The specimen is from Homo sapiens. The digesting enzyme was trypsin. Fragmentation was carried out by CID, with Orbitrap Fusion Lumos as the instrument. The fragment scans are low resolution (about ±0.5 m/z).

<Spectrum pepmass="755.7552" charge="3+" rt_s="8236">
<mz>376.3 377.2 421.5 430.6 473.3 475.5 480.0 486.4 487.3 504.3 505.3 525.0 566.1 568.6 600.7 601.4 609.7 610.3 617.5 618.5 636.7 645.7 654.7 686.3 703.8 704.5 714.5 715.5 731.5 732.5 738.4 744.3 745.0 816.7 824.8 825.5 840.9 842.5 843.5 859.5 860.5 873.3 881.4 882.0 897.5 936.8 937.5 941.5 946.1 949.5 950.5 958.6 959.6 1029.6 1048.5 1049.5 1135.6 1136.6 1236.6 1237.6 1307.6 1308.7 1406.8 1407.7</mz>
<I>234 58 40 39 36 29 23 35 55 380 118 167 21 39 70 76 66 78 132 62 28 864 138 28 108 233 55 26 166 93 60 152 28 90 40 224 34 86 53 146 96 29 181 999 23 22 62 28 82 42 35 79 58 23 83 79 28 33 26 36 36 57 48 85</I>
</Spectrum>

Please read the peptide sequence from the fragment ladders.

With m/z 755.7552 and charge 3+, the precursor has a neutral mass of 2264.244 Da.

For the y series, read from the C-terminus and start from water plus a proton (19.018):
y1 376.3: +357.3 = K(+229.16)
y2 504.3: +128.0 = Q
y3 617.5: +113.2 = L/I
y4 731.5: +114.0 = N
y5 859.5: +128.0 = Q
y6 958.6: +99.1 = V
y7 1029.6: +71.0 = A
Gap between the last y ion and the whole peptide (MH+): 1235.7 = a gap, not read here

b ladder, read from the N-terminal end, beginning with a proton (1.007):
b ion 949.5: +948.5 = a gap, not read here
b ion 1048.5: +99.0 = V
b ion 1135.6: +87.1 = S
b ion 1236.6: +101.0 = T
b ion 1307.6: +71.0 = A
b ion 1406.8: +99.2 = V

Reading, N- to C-terminus: <gap 948.5>VSTAVQNLQK[TMT6plex] (unresolved stretches are given as masses). Read L as L or I.

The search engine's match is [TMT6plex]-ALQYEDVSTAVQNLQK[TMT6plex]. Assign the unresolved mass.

948.5: [TMT6plex]-ALQYED, 948.476 by calculation
The whole peptide comes to 2264.242 Da, against 2264.244 measured.

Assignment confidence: 99%
Ion assignments: y1 376.3, y1 iso1 377.2, y6²⁺ 480.0, y2-H2O 486.4, y2-NH3 487.3, y2 504.3, y2 iso1 505.3, b7²⁺ 525.0, y3 617.5, y3 iso1 618.5, b10-H2O²⁺ 645.7, b10²⁺ 654.7, b11²⁺ 703.8, y4-NH3 714.5, y4-NH3 iso1 715.5, y4 731.5, y4 iso1 732.5, y5-NH3 842.5, y5-NH3 iso1 843.5, y5 859.5, y5 iso1 860.5, b14²⁺ 881.4, y6-NH3 941.5, b6 949.5, y6 958.6, y6 iso1 959.6, y7 1029.6, b7 1048.5, b8 1135.6, b9 1236.6, b10 1307.6, b11 1406.8